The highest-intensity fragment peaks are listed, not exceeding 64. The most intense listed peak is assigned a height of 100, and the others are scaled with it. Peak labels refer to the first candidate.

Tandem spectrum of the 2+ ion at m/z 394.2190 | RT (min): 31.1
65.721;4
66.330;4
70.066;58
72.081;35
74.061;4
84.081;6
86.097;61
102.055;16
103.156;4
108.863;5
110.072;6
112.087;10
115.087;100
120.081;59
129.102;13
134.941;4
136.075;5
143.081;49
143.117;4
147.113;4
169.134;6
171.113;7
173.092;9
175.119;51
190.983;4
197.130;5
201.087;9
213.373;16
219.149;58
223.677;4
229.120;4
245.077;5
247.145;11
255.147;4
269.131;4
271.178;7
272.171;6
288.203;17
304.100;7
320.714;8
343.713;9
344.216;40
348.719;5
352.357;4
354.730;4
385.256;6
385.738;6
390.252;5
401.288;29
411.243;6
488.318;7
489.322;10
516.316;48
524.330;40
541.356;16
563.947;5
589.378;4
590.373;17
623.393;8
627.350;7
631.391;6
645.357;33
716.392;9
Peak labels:
y1	175.119
y2	288.203
y3	401.288
y4	516.316
y5	645.357
y6	716.392
b2	143.081
y2-NH3	271.178
y5-H2O	627.350
a2	115.087
internal AE-CO	173.092
internal AE	201.087
internal DL	229.120
internal ED	245.077
immonium L/I	86.097
immonium E	102.055
immonium R-NH3	112.087
Putative IDs:
1) AAEDLIR, probability 99%
Modifications: none | Share of listed intensity explained: 46% | Neutral mass: 786.423 Da

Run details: The sample material stems from Maribacter sp. MAR_2009_72. Sample details: strain: MAR_2009_72 (DSM 29384); material: cells; medium: HaHa_100V with 0.3 g/L casamino acids; treatment: galactose; dose: 2 g/L; time: harvest at OD600 0.25. Cleavage enzyme: trypsin. Fragmentation: HCD; instrument: Q Exactive HF.